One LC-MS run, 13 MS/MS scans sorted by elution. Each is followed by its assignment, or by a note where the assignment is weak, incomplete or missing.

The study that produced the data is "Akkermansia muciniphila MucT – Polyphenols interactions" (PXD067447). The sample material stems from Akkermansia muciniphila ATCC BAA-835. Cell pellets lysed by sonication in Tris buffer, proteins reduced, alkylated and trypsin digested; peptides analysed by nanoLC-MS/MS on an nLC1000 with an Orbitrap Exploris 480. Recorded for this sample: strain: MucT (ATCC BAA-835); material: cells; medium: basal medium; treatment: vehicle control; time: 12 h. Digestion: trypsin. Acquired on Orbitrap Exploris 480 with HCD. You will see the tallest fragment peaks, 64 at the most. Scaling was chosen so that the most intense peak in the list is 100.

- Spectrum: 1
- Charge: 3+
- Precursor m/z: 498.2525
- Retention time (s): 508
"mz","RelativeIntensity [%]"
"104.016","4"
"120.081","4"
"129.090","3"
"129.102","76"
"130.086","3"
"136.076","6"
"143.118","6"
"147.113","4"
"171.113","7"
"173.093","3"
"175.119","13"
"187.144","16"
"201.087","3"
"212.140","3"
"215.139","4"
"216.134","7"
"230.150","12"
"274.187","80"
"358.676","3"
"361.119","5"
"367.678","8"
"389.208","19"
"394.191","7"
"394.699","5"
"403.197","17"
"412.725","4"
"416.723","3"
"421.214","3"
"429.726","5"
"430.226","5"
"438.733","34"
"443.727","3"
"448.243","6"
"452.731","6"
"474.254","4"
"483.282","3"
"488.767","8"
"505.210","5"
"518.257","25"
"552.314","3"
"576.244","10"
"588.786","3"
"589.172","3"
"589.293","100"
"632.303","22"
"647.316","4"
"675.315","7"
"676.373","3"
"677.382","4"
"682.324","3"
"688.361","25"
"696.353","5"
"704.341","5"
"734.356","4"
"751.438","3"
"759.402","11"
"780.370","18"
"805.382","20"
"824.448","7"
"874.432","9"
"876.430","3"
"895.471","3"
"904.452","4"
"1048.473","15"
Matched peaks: 175.119 [y1 +R] | 688.361 [y7] | 759.402 [y8 +A] | 518.257 [b5] | 805.382 [b8 +DTA]
Peptide call: VVSMTDTAGNAAVTR
Chance of being right: 90%
Close rivals: nothing close
Formula: C60H105N19O23S
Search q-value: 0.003
Source protein: RHS repeat-associated core domain-containing protein (CXT95_10870, A0AAX0WJ71)
Species: Akkermansia muciniphila
Neutral mass: 1491.736 Da

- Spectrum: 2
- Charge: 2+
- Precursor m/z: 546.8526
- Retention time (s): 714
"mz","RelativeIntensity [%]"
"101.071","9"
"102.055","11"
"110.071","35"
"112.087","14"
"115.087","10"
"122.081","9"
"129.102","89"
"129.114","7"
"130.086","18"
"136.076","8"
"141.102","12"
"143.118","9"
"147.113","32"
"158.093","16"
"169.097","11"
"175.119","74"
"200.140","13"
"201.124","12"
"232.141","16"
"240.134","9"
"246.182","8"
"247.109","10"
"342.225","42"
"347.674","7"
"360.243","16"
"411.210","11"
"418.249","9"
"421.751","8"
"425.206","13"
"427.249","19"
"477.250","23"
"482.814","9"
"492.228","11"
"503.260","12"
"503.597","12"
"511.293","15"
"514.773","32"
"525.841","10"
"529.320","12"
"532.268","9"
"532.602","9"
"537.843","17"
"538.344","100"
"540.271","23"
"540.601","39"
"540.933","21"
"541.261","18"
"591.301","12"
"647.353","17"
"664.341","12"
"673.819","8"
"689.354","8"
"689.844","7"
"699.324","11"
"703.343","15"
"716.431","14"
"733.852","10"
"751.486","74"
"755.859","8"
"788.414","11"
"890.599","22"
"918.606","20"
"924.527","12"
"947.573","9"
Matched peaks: 175.119 [y1 +R] | 751.486 [y7] | 482.814 [y9^2 +GR] | 342.225 [b3 +KGR] | 918.606 [b9] | 158.093 [y1-NH3] | 947.573 [y9-NH3] | 169.097 [b2-NH3] | 890.599 [a9] | 537.843 [precursor-H2O^2] | 538.344 [precursor-NH3^2] | 112.087 [imm(R-NH3)] | 129.114 [imm(R)]
Peptide call: KGRPLPLGVR
Chance of being right: 90%
Close rivals: nothing close
Formula: C49H89N17O11
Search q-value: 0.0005
Source protein: Enolase C-terminal domain-containing protein (Amuc_1816, B2UN23)
Species: Akkermansia muciniphila
Neutral mass: 1091.691 Da

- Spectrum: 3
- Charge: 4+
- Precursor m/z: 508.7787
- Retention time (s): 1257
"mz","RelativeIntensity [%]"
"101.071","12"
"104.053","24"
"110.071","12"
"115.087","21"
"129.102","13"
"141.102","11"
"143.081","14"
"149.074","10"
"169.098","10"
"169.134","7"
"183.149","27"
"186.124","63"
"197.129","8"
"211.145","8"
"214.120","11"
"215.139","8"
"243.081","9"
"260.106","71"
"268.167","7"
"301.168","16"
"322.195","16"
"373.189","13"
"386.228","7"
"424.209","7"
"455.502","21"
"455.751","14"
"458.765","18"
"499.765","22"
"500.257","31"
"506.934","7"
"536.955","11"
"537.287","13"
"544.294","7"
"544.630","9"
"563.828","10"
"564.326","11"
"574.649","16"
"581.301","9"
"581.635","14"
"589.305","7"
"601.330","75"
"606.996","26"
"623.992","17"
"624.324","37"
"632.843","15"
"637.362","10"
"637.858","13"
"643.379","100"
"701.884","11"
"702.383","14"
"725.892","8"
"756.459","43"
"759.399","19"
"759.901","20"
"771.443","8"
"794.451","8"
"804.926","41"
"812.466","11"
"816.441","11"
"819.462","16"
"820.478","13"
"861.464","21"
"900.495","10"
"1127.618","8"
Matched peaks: 771.443 [y8] | 386.228 [y8^2] | 900.495 [y9 +E] | 1127.618 [y11 +NI] | 632.843 [y12^2 +H] | 725.892 [y14^2 +SV] | 804.926 [y16^2 +GT] | 536.955 [y16^3] | 861.464 [y17^2 +L] | 574.649 [y17^3] | 606.996 [y18^3 +P] | 455.502 [y18^4] | 214.120 [b2 +NV] | 129.102 [y1-H2O] | 624.324 [y12-NH3^2] | 186.124 [a2] | 268.167 [int(PLG)] | 110.071 [imm(H)] | 455.751 [y18^4 M+1] | 537.287 [y16^3 M+1]
Peptide call: NVPLGTSVHNIEIRPGSGGK
Chance of being right: 90%
Close rivals: nothing close
Formula: C87H146N28O28
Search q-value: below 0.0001
Source protein: Large ribosomal subunit protein uL2 (rplB, B2UMT7)
Species: Akkermansia muciniphila
Neutral mass: 2031.086 Da

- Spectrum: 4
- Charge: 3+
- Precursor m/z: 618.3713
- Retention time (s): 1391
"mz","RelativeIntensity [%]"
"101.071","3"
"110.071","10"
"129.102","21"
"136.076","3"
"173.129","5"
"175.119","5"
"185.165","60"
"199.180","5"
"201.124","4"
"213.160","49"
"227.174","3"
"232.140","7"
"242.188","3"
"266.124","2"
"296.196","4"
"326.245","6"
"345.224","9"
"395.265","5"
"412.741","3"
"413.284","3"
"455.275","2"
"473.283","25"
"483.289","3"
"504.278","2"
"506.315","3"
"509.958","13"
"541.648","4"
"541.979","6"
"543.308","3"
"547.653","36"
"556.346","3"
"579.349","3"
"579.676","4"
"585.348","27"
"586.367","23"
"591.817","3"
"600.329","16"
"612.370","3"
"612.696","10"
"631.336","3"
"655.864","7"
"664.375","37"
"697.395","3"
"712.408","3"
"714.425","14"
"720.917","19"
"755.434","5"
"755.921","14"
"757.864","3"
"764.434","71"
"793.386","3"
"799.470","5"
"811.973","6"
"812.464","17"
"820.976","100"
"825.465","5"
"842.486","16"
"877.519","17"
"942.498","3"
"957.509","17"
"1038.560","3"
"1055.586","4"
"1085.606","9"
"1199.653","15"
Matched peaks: 175.119 [y1 +R] | 232.140 [y2 +G] | 345.224 [y3 +L] | 473.283 [y4 +Q] | 586.367 [y5 +I] | 714.425 [y6 +Q] | 842.486 [y7 +Q] | 957.509 [y8 +D] | 1085.606 [y9 +K] | 543.308 [y9^2] | 1199.653 [y10 +N] | 600.329 [y10^2] | 664.375 [y11^2 +K] | 720.917 [y12^2 +L] | 764.434 [y13^2 +S] | 509.958 [y13^3] | 820.976 [y14^2 +L] | 547.653 [y14^3] | 877.519 [y15^2 +L] | 585.348 [y15^3] | 213.160 [b2 +VL] | 326.245 [b3 +L] | 506.315 [b9^2] | 455.275 [y4-H2O] | 697.395 [y6-NH3] | 825.465 [y7-NH3] | 591.817 [y10-NH3^2] | 655.864 [y11-NH3^2] | 712.408 [y12-NH3^2] | 755.434 [y13-H2O^2] | 755.921 [y13-NH3^2] | 811.973 [y14-H2O^2] | 812.464 [y14-NH3^2] | 395.265 [b4-H2O] | 185.165 [a2] | 612.370 [precursor-H2O^3] | 612.696 [precursor-NH3^3] | 173.129 [int(LS-CO)] | 199.180 [int(LL-CO)] | 201.124 [int(LS)] | 227.174 [int(LL)] | 242.188 [int(LK)] | 101.071 [imm(Q)]
Peptide call: VLLSLKNKDQQIQLGR
Chance of being right: 99%
Close rivals: nothing close
Formula: C81H145N25O24
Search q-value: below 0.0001
Source protein: ParB-like partition protein (Amuc_0133, B2ULT3)
Species: Akkermansia muciniphila
Neutral mass: 1852.092 Da

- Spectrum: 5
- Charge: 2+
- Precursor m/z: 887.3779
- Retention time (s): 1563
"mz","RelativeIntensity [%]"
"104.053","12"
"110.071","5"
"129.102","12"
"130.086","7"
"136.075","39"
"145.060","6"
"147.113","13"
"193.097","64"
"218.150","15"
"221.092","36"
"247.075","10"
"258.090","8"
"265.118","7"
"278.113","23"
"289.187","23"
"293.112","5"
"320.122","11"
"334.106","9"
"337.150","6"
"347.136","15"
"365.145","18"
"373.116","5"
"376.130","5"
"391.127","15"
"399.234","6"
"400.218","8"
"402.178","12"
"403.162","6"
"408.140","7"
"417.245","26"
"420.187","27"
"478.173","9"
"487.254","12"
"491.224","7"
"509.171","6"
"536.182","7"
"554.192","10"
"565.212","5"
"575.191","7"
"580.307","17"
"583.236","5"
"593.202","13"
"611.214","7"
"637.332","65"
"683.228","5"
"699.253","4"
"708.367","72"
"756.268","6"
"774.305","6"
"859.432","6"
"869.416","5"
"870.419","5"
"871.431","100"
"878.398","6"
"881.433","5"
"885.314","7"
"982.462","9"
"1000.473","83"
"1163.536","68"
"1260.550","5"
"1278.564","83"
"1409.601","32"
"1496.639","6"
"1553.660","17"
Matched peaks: 147.113 [y1 +K] | 218.150 [y2 +A] | 289.187 [y3 +A] | 417.245 [y4 +Q] | 580.307 [y5 +Y] | 637.332 [y6 +G] | 708.367 [y7 +A] | 871.431 [y8 +Y] | 1000.473 [y9 +E] | 1163.536 [y10 +Y] | 1278.564 [y11 +D] | 1409.601 [y12 +M] | 1496.639 [y13 +S] | 1553.660 [y14 +G] | 221.092 [b2 +GY] | 278.113 [b3 +G] | 365.145 [b4 +S] | 611.214 [b6 +MD] | 129.102 [y1-H2O] | 130.086 [y1-NH3] | 399.234 [y4-H2O] | 400.218 [y4-NH3] | 982.462 [y9-H2O] | 1260.550 [y11-H2O] | 347.136 [b4-H2O] | 478.173 [b5-H2O] | 593.202 [b6-H2O] | 756.268 [b7-H2O] | 885.314 [b8-H2O] | 193.097 [a2] | 337.150 [a4] | 145.060 [int(GS)] | 247.075 [int(MD)] | 265.118 [int(YE-CO)] | 293.112 [int(YE)] | 334.106 [int(SMD)] | 391.127 [int(GSMD)] | 408.140 [int(DYE)] | 420.187 [int(AGYQ)] | 104.053 [imm(M)] | 136.075 [imm(Y)]
Peptide call: GYGSMDYEYAGYQAAK
Chance of being right: 99%
Close rivals: nothing close
Formula: C79H108N18O27S
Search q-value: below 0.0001
Source protein: Elongation factor 4 (lepA, B2UQX7)
Species: Akkermansia muciniphila
Neutral mass: 1772.741 Da

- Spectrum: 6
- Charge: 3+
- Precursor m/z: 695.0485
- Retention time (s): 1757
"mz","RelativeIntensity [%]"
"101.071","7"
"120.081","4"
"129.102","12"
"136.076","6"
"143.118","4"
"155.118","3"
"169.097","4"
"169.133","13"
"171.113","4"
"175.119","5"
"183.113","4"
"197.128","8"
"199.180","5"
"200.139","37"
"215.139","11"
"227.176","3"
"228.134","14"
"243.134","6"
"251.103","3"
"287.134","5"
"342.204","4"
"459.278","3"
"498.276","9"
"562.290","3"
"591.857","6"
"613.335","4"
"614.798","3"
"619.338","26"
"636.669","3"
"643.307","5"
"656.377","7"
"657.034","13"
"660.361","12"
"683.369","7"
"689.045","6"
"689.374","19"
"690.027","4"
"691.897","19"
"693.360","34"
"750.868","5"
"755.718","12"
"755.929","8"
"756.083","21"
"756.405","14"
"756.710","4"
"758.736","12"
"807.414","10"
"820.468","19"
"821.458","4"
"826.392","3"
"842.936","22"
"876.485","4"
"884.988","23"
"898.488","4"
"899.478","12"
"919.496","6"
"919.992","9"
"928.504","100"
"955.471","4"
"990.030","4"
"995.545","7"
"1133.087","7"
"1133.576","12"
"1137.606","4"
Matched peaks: 175.119 [y1 +R] | 591.857 [y10^2] | 656.377 [y11^2 +E] | 691.897 [y12^2 +A] | 820.468 [y14^2 +EK] | 884.988 [y15^2 +E] | 928.504 [y16^2 +S] | 619.338 [y16^3] | 657.034 [y17^3 +L] | 228.134 [b2 +NL] | 919.496 [b16^2] | 919.992 [y16-NH3^2] | 200.139 [a2] | 689.045 [precursor-H2O^3] | 689.374 [precursor-NH3^3] | 199.180 [int(LL-CO)] | 215.139 [int(EL-CO)] | 227.176 [int(LL)] | 243.134 [int(EL)] | 101.071 [imm(Q)]
Peptide call: NLSEEKAELLRQAIQNAR
Chance of being right: 90%
Close rivals: nothing close
Formula: C87H151N29O30
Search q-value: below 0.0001
Source protein: Peptidoglycan glycosyltransferase (Amuc_0652, B2UPL2)
Species: Akkermansia muciniphila
Neutral mass: 2082.124 Da

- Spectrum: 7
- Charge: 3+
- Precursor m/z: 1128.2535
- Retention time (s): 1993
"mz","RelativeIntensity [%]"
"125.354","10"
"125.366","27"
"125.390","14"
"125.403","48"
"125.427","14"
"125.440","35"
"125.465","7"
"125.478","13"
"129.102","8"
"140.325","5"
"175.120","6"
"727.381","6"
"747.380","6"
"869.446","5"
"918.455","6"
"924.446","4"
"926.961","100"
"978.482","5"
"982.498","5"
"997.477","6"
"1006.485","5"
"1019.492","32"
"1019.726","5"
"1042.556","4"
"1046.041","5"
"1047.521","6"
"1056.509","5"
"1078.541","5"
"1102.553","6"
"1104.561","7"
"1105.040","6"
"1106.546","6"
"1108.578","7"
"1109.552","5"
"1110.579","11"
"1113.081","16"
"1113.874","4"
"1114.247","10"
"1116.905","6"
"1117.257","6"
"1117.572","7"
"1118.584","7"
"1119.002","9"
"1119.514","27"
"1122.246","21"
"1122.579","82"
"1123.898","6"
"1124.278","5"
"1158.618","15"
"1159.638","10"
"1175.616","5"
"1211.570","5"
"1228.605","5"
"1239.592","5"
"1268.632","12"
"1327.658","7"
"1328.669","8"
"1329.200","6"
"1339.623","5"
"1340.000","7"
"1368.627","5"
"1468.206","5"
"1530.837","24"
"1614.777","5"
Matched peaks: 175.120 [y1 +R] | 1158.618 [y10] | 1530.837 [y14] | 1328.669 [y24^2] | 727.381 [b6] | 747.380 [b13^2] | 869.446 [b15^2 +ML] | 926.961 [b16^2 +D] | 1056.509 [b19^2 +AST] | 1113.081 [b20^2 +L] | 918.455 [b16-NH3^2] | 997.477 [b18-NH3^2] | 1047.521 [b19-H2O^2] | 1104.561 [b20-NH3^2] | 1122.246 [precursor-H2O^3] | 1122.579 [precursor-NH3^3]
Peptide call: RVERGEAPLFNSHMLDASTLPMAENLKLSR
Chance of being right: 60%
Close rivals: nothing close
Neutral mass: 3381.739 Da

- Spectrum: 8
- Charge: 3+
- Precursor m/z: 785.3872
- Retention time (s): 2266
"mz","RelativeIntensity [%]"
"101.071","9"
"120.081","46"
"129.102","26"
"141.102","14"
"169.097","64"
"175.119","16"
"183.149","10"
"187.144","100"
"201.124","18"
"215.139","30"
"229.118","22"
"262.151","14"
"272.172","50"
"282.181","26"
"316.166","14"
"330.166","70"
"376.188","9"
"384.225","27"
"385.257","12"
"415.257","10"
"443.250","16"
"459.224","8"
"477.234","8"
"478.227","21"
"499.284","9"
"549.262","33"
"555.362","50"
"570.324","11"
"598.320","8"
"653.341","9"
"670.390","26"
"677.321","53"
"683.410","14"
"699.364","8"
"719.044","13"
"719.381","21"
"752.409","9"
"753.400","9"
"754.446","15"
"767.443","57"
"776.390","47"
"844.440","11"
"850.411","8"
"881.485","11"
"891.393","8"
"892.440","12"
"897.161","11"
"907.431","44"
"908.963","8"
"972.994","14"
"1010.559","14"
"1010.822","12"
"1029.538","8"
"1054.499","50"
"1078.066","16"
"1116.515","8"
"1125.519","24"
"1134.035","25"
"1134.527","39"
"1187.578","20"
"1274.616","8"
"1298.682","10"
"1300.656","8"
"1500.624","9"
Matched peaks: 175.119 [y1 +R] | 262.151 [y2 +S] | 478.227 [y4 +SE] | 549.262 [y5 +A] | 677.321 [y6 +Q] | 776.390 [y7 +V] | 907.431 [y8 +M] | 1054.499 [y9 +F] | 499.284 [b5] | 570.324 [b6 +A] | 683.410 [b7 +L] | 754.446 [b8 +A] | 1187.578 [b13] | 1300.656 [b14 +I] | 376.188 [int(DIF)] | 101.071 [imm(Q)] | 120.081 [imm(F)]
Peptide call: ALKDAALASAGCDIFMVQASESR
Chance of being right: 99%
Close rivals: nothing close
Formula: C99H164N28O34S2
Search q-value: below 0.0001
Source protein: Histidine--tRNA ligase (Amuc_1397, B2UKU8)
Species: Akkermansia muciniphila
Neutral mass: 2353.140 Da

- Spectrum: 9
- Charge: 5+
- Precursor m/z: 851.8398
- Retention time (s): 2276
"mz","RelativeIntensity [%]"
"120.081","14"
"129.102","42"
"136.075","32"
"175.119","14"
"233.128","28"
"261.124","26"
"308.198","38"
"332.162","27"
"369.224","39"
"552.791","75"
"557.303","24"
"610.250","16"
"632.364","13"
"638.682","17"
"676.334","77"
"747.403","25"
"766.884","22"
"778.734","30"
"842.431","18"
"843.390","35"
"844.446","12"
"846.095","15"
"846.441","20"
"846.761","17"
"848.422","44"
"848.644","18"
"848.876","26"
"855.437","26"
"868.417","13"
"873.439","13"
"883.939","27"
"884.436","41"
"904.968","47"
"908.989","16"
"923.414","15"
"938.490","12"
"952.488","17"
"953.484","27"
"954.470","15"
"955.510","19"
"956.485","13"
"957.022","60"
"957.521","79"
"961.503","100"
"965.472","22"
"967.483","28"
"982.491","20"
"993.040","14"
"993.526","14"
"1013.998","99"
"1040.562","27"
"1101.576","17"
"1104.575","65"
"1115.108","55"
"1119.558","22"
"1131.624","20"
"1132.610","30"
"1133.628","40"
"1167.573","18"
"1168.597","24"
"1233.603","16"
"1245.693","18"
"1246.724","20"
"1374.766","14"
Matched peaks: 175.119 [y1 +R] | 632.364 [y5] | 747.403 [y6 +D] | 1104.575 [y9 +PM[+15.9949]L] | 552.791 [y9^2] | 1233.603 [y10 +E] | 766.884 [y13^2 +DAL] | 848.422 [y14^2 +Y] | 883.939 [y15^2 +A] | 965.472 [y16^2 +Y] | 1013.998 [y17^2 +P] | 676.334 [y17^3] | 1167.573 [y20^2 +PPL] | 778.734 [y20^3] | 557.303 [b5] | 842.431 [b8 +PST] | 955.510 [b9 +I] | 855.437 [b16^2] | 904.968 [b17^2 +V] | 961.503 [b18^2 +L] | 1115.108 [b21^2 +PPL] | 938.490 [b9-NH3] | 952.488 [b18-H2O^2] | 233.128 [int(PY-CO)] | 261.124 [int(PY)] | 308.198 [int(LPP)] | 332.162 [int(PYA)] | 610.250 [int(PYAYD)] | 136.075 [imm(Y)] | 884.436 [y15^2 M+1]
Peptide call: TKQQAPSTIGYADGKYVLPPLPYAYDALEPM[+15.9949]LDEKTVR
Chance of being right: 90%
Close rivals: nothing close
Formula: C193H300N46O60S
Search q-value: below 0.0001
Source protein: Superoxide dismutase (Amuc_1592, B2ULM5)
Species: Akkermansia muciniphila
Neutral mass: 4254.163 Da

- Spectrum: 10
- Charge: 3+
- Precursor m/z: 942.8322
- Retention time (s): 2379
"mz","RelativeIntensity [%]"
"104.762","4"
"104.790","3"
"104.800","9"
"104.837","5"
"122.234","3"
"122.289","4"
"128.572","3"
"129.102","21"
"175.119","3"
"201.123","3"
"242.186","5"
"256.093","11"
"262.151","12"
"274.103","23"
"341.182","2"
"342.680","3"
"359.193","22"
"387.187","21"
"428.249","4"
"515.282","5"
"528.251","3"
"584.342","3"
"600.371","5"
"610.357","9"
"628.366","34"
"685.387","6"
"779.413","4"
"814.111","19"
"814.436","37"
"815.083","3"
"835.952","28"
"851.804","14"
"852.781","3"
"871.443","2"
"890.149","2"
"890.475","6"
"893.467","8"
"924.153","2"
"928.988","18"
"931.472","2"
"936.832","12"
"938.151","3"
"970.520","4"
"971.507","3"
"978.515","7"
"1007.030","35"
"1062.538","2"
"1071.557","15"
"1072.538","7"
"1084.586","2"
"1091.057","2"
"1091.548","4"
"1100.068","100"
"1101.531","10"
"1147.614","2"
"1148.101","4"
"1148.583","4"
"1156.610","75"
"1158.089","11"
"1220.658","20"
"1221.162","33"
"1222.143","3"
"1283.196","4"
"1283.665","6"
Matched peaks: 175.119 [y1 +R] | 262.151 [y2 +S] | 528.251 [y4 +HE] | 342.680 [y5^2 +R] | 779.413 [y14^2] | 835.952 [y15^2 +L] | 893.467 [y16^2 +D] | 928.988 [y17^2 +A] | 978.515 [y18^2 +V] | 1007.030 [y19^2 +G] | 1071.557 [y20^2 +E] | 1100.068 [y21^2 +G] | 1156.610 [y22^2 +L] | 1220.658 [y23^2 +K] | 851.804 [y24^3 +I] | 274.103 [b3 +GTD] | 387.187 [b4 +I] | 515.282 [b5 +K] | 628.366 [b6 +L] | 685.387 [b7 +G] | 814.436 [b8 +E] | 871.443 [b9 +G] | 970.520 [b10 +V] | 1062.538 [y20-H2O^2] | 1091.057 [y21-H2O^2] | 1091.548 [y21-NH3^2] | 1148.101 [y22-NH3^2] | 256.093 [b3-H2O] | 610.357 [b6-H2O] | 359.193 [a4] | 600.371 [a6] | 936.832 [precursor-H2O^3] | 242.186 [int(IK)] | 428.249 [int(KLGE)] | 1221.162 [y23^2 M+1]
Peptide call: GTDIKLGEGVADLGGLFVLGTERHESR
Chance of being right: 99%
Close rivals: nothing close
Formula: C122H200N36O41
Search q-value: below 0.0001
Source protein: Protein translocase subunit SecA (secA, B2UPV6)
Species: Akkermansia muciniphila
Neutral mass: 2825.475 Da

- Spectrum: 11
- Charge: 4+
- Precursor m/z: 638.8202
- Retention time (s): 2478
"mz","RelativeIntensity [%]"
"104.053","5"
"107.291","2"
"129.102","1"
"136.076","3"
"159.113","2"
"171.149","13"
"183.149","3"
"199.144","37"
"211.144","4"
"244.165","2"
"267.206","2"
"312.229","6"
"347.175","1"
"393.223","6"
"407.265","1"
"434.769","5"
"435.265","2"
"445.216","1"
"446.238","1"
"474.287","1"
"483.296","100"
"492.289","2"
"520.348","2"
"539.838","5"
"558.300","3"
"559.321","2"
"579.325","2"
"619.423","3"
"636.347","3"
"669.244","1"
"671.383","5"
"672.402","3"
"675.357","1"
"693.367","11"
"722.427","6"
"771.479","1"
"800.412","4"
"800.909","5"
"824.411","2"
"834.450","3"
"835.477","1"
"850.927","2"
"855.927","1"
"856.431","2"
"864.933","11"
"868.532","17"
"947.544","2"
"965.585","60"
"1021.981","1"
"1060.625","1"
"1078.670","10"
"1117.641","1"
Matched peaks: 393.223 [y3 +FAR] | 492.289 [y4 +V] | 579.325 [y5 +S] | 636.347 [y6 +G] | 693.367 [y7 +G] | 824.411 [y8 +M] | 445.216 [b4] | 558.300 [b5 +L] | 671.383 [b6 +L] | 834.450 [b7 +Y] | 947.544 [b8 +L] | 1060.625 [b9 +I] | 1117.641 [b10 +G] | 559.321 [b10^2] | 800.412 [b14^2] | 864.933 [b15^2 +E] | 474.287 [y4-H2O] | 675.357 [y7-H2O] | 855.927 [b15-H2O^2] | 1021.981 [b19-H2O^2] | 104.053 [imm(M)] | 136.076 [imm(Y)] | 800.909 [b14^2 M+1] | 856.431 [b15-H2O^2 M+1]
Peptide call: RSNSLLYLIGHTEDEMGGSVFAR
Chance of being right: 99%
Close rivals: nothing close
Formula: C110H174N32O36S
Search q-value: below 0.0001
Source protein: Phosphoribosylformylglycinamidine synthase subunit PurL (purL, B2UP02)
Species: Akkermansia muciniphila
Neutral mass: 2551.252 Da
Looks chimeric with: VVIPPVLIVCPK [z=2] - 199.144 [b2] | 244.165 [y2] | 312.229 [b3] | 347.175 [y3] | 771.479 [y7] | 868.532 [y8] | 965.585 [y9] | 1078.670 [y10]

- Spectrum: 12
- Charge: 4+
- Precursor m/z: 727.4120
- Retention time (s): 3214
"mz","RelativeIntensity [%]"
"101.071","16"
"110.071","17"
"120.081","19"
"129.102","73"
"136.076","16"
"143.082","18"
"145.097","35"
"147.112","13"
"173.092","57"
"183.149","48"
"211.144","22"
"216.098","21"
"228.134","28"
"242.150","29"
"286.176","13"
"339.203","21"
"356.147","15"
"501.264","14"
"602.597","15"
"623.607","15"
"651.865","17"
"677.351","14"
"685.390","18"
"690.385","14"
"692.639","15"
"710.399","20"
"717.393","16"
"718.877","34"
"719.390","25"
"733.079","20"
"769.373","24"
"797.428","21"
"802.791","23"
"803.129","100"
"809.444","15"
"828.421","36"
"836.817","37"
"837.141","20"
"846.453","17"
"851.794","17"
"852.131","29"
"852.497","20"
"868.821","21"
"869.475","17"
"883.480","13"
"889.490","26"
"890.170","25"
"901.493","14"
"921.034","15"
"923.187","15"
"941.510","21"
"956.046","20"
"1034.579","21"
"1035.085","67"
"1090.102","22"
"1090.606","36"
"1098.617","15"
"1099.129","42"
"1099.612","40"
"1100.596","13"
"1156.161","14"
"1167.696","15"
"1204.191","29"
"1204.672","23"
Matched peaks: 147.112 [y1 +K] | 1167.696 [y10] | 1034.579 [y19^2] | 1098.617 [y20^2 +Q] | 802.791 [y22^3 +PI] | 173.092 [b2 +TA] | 286.176 [b3 +I] | 501.264 [b5 +NT] | 129.102 [y1-H2O] | 1090.102 [y20-NH3^2] | 145.097 [a2] | 101.071 [imm(Q)] | 110.071 [imm(H)] | 1090.606 [y20-NH3^2 M+1]
Peptide call: TAINTPIQGTAADMIKIAMIHVDKLLK
Chance of being right: 90%
Close rivals: nothing close
Formula: C129H224N34O37S2
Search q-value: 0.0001
Source protein: DNA polymerase I (polA, B2UNN5)
Species: Akkermansia muciniphila
Neutral mass: 2905.619 Da

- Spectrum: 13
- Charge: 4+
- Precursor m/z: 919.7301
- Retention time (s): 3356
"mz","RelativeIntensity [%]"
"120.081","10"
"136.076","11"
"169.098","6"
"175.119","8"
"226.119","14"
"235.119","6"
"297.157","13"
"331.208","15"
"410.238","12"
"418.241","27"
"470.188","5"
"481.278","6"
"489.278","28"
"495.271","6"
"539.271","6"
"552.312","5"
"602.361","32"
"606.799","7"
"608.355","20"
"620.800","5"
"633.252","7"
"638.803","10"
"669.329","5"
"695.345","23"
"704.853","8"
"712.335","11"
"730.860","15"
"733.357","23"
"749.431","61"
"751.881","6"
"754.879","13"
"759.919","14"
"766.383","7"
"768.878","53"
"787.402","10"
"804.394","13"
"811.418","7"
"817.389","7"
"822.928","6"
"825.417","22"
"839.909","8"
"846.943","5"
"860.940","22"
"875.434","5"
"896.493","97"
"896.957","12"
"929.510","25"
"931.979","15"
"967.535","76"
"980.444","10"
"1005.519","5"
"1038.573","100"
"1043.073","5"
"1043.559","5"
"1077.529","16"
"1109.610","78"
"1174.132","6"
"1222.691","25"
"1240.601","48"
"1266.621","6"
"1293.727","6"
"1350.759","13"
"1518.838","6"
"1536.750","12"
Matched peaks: 929.510 [y16^2] | 1043.073 [y18^2 +NL] | 1174.132 [y20^2 +DF] | 608.355 [y10-H2O^2] | 120.081 [imm(F)] | 136.076 [imm(Y)]
Peptide call: ADQITEKLADMLDFNLPEAVVEREVYGILQQK
Chance of being right: 60%
Close rivals: nothing close
Neutral mass: 3674.891 Da
Looks chimeric with: FLPHIPQEDYPAGALAAAFFIASGVR [z=3] - 175.119 [y1] | 331.208 [y3] | 418.241 [y4] | 489.278 [y5] | 495.271 [b4] | 602.361 [y6] | 749.431 [y7] | 896.493 [y8] | 967.535 [y9] | 1038.573 [y10] | 1077.529 [b9] | 1109.610 [y11] | 1222.691 [y12] | 1240.601 [b10] | 1293.727 [y13] | 1350.759 [y14] | 1518.838 [y16] | 1536.750 [b14]